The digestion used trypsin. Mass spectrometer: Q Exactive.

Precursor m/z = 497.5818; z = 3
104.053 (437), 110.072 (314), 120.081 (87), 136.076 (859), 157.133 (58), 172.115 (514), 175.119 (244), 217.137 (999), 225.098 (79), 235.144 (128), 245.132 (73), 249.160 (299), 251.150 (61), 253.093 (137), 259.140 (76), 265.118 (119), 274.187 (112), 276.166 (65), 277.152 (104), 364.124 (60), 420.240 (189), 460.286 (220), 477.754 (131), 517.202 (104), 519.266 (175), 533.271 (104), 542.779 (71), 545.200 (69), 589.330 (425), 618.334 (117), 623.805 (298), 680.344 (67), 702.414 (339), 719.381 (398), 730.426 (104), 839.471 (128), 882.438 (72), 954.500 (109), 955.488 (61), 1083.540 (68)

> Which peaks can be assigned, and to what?
immonium M at 104.05, immonium H at 110.07, immonium Y at 136.08, y1 at 175.12, a2 at 217.14, int DH-CO at 225.10, b2 at 245.13, int IY-CO at 249.16, int HL at 251.15, int DH at 253.09, y2-NH3 at 259.14, y2 at 276.17, int IY at 277.15, y7²⁺ at 420.24, y4 at 460.29, y8²⁺ at 477.75, y9-H2O²⁺ at 533.27, int YEDH at 545.20, y5 at 589.33, y10²⁺ at 623.81, y11²⁺ at 680.34, y6 at 702.41, y7 at 839.47, y8 at 954.50, y9 at 1083.54

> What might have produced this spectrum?
MIYEDHLEAITR
Probability: 99%

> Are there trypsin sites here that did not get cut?
No site was missed.

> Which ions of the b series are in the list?
b2.